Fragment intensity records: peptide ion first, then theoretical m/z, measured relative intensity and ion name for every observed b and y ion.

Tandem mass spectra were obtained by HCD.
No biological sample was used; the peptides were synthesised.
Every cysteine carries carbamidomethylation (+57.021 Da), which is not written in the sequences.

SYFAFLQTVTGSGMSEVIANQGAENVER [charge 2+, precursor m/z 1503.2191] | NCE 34
175.119 634 y1
251.103 248 b2
304.162 299 y2
398.171 593 b3
469.208 571 b4
517.273 391 y4
616.277 213 b5
717.353 127 y6
729.361 160 b6
774.374 434 y7
902.433 205 y8
1016.476 523 y9
1087.513 999 y10
1200.597 528 y11
1299.665 322 y12
1515.740 315 y14
1703.802 239 y16
1790.834 159 y17
1847.855 202 y18
1948.903 306 y19

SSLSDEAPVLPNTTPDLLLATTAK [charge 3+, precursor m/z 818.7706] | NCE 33
147.113 190 y1
175.071 49 b2
218.150 65 y2
288.155 87 b3
319.198 46 y3
420.245 97 y4
491.282 230 y5
521.811 90 y10^2
604.366 192 y6
690.294 101 b7
717.451 95 y7
728.406 102 y14^2
830.535 145 y8
886.415 63 b9
945.562 100 y9
999.499 142 b10
1042.614 999 y10
1096.552 205 b11
1244.710 94 y12
1358.753 79 y13
1455.805 262 y14

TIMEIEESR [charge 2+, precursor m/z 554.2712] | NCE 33
175.119 375 y1
215.139 291 b2
262.151 147 y2
391.194 75 y3
520.236 135 y4
633.320 368 y5
762.363 282 y6
893.403 999 y7

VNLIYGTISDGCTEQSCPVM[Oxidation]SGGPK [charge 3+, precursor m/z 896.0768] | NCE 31
147.113 359 y1
214.119 999 b2
244.166 130 y2
301.187 125 y3
327.203 956 b3
346.176 48 y7^2
358.208 218 y4
394.702 207 y8^2
440.287 261 b4
445.241 466 y5
592.276 173 y6
603.350 90 b5
660.372 30 b6
691.344 46 y7
761.419 6 b7
788.397 905 y8
863.347 54 y16^2
874.503 59 b8
1042.440 15 y20^2
1237.056 16 y23^2
1293.614 24 b12
1610.661 45 y15
1651.763 16 b15

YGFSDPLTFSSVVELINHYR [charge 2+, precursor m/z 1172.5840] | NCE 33
175.119 255 y1
221.092 138 b2
338.182 92 y2
368.160 80 b3
475.241 155 y3
570.219 190 b5
589.284 359 y4
702.368 166 y5
780.356 94 b7
815.452 337 y6
881.404 61 b8
887.978 188 y15^2
944.495 502 y7
1043.563 584 y8
1142.632 245 y9
1229.664 488 y10
1316.696 999 y11
1463.764 695 y12
1564.812 697 y13
1677.896 152 y14
1774.949 605 y15

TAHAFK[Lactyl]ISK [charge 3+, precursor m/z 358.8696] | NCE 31
147.113 999 y1
173.092 67 b2
234.145 508 y2
310.151 144 b3
347.229 346 y3
364.690 96 b6^2
381.188 176 b4
383.229 12 y6^2
451.758 160 y7^2
487.277 389 y8^2
528.257 197 b5
547.345 203 y4
694.413 112 y5
728.373 108 b6
765.451 136 y6

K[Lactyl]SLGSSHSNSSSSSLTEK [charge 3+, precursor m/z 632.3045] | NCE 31
147.113 8 y1
201.123 3 b3^2
273.150 1 b5^2
276.155 5 y2
288.155 9 b2
289.163 2 y5^2
376.195 2 y7^2
377.203 3 y3
385.196 2 b7^2
401.239 12 b3
419.711 1 y8^2
428.712 1 b8^2
458.261 2 b4
463.227 1 y9^2
485.733 1 b9^2
490.287 2 y4
520.249 3 y10^2
529.249 1 b10^2
545.293 2 b5
577.319 2 y5
616.281 8 b12^2
632.294 999 y12^2
664.351 2 y6
675.810 2 y13^2
703.313 1 b14^2
719.326 27 y14^2
747.837 12 y15^2
751.383 2 y7
804.379 16 y16^2
810.379 1 b16^2
838.415 3 y8
847.895 15 y17^2
925.447 2 y9
970.459 1 b9
1039.490 4 y10
1126.522 4 y11
1144.523 1 b11
1231.555 1 b12
1263.581 2 y12
1318.587 1 b13
1494.667 1 y15

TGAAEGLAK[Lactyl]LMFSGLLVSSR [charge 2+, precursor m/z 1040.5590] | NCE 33
159.076 61 b2
175.119 791 y1
230.114 193 b3
262.151 82 y2
301.151 92 b4
349.183 327 y3
731.441 176 y7
818.473 360 y8
965.541 465 y9
1096.582 999 y10
1209.666 854 y11
1409.782 642 y12
1480.819 489 y13
1593.903 113 y14
1650.925 319 y15

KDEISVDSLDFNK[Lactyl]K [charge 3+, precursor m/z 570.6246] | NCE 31
147.113 949 y1
231.140 104 y3^2
244.129 285 b2
287.148 11 b5^2
304.674 84 y4^2
347.229 205 y2
362.187 68 y5^2
373.172 42 b3
418.729 60 y6^2
461.272 256 y3
573.288 132 b5
608.340 406 y4
672.356 111 b6
723.367 999 y5
782.380 6 b13^2
787.383 175 b7
836.451 103 y6
874.415 242 b8
923.483 33 y7
1038.510 78 y8

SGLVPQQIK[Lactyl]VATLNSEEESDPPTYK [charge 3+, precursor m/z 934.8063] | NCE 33
145.061 58 b2
147.113 153 y1
258.145 400 b3
357.213 114 b4
508.277 65 y4
605.329 922 y5
720.356 61 y6
761.435 999 b14^2
936.431 59 y8
1023.583 70 b9
1065.474 111 y9
1281.548 59 y11

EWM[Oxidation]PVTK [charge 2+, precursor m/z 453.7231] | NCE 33
147.113 168 y1
222.644 7 y4^2
248.160 720 y2
296.162 22 y5^2
316.129 26 b2
347.229 130 y3
389.202 16 y6^2
444.282 999 y4
463.165 16 b3
591.317 258 y5
777.396 13 y6

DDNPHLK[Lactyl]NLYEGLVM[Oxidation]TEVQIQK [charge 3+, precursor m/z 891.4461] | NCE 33
147.113 417 y1
275.171 400 y2
388.255 382 y3
423.240 311 y7^2
516.314 546 y4
560.275 113 b9^2
615.382 366 y5
706.328 309 b11^2
744.425 212 y6
845.473 533 y7
992.508 999 y8
1091.577 632 y9
1204.661 166 y10
1261.682 758 y11
1390.725 394 y12
1411.649 131 b11
1553.788 192 y13

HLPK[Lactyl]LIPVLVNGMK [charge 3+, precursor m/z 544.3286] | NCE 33
147.113 122 y1
251.150 347 b2
274.663 462 b4^2
331.205 52 b5^2
335.175 81 y3
429.249 192 y8^2
449.218 241 y4
548.286 126 y5
548.319 536 b4
661.403 591 b5
760.439 162 y7
774.487 83 b6
857.491 999 y8